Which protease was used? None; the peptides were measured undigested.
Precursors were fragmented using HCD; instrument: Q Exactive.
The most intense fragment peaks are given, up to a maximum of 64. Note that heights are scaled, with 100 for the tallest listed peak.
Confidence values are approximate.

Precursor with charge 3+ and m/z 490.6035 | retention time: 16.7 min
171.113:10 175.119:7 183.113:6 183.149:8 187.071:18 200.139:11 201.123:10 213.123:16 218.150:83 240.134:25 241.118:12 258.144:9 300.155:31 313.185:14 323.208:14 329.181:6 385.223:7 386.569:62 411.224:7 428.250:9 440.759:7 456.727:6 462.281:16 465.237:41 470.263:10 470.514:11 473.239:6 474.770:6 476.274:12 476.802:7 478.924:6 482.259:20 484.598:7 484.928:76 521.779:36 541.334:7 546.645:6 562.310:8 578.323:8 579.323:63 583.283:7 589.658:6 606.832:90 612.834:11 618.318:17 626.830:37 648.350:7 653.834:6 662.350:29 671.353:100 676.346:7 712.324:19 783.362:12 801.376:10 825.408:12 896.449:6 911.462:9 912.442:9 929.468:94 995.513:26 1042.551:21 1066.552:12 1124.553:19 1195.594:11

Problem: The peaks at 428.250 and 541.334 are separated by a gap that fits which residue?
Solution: The step is 113.084; leucine or isoleucine (L/I) has residue mass 113.084 and matches it.

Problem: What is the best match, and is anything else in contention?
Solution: {"KEGILPERAEEAK": "very high"}

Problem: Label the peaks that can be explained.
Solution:
ion	m/z
y2	218.150
y8	929.468
y8++	465.237
y9	1042.551
y9++	521.779
y10++	578.323
y11++	606.832
y12++	671.353
b2	258.144
b4	428.250
b5	541.334
b10++	562.310
b11++	626.830
b12++	662.350
y2-H2O	200.139
y2-NH3	201.123
y3-H2O	329.181
y8-H2O	911.462
y8-NH3	912.442
y8-NH3++	456.727
b2-H2O	240.134
b2-NH3	241.118
b4-NH3	411.224
b11-NH3++	618.318
b12-NH3++	653.834
precursor-H2O+++	484.598
precursor-NH3+++	484.928
internal-GI	171.113
internal-EG	187.071
internal-EGI	300.155
internal-PERAE	583.283
internal-PERAEE	712.324

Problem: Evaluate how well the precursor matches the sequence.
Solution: The expected m/z is 490.6035, making the error +0.1 ppm.